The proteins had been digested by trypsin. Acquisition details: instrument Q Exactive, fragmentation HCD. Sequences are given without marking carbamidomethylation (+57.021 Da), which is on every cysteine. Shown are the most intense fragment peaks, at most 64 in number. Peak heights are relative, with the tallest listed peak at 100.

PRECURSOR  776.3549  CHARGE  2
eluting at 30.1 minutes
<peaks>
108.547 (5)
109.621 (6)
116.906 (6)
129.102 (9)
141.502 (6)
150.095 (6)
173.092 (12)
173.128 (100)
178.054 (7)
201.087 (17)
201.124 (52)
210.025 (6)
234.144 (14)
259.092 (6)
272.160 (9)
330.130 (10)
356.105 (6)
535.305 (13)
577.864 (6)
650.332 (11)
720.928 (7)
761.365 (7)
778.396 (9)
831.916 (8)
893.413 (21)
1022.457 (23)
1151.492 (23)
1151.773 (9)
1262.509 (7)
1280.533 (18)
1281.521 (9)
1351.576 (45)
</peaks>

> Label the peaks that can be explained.
ion	m/z
y2 +SK	234.144
y5 +STL	535.305
y6 +D	650.332
y7 +Q	778.396
y8 +D	893.413
y9 +E	1022.457
y10 +E	1151.492
y11 +E	1280.533
y12 +A	1351.576
b2 +TV	201.124
b3 +A	272.160
y1-18	129.102
y7-17	761.365
y11-18	1262.509
a2	173.128
int. AE-28	173.092
int. AE	201.087
int. EE	259.092
int. AEE	330.130

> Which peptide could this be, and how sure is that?
TVAEEEDQDSTLSK
Reliability: firm, 99%
Other candidates: none close

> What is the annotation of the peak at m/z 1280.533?
At m/z 1280.533: y11, corresponding to the last 11 residues (EEEDQDSTLSK), charge 1+.

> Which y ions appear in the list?
y2, y5, y6, y7, y8, y9, y10, y11 and y12.

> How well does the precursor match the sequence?
Expected m/z 776.3547; deviation +0.3 ppm.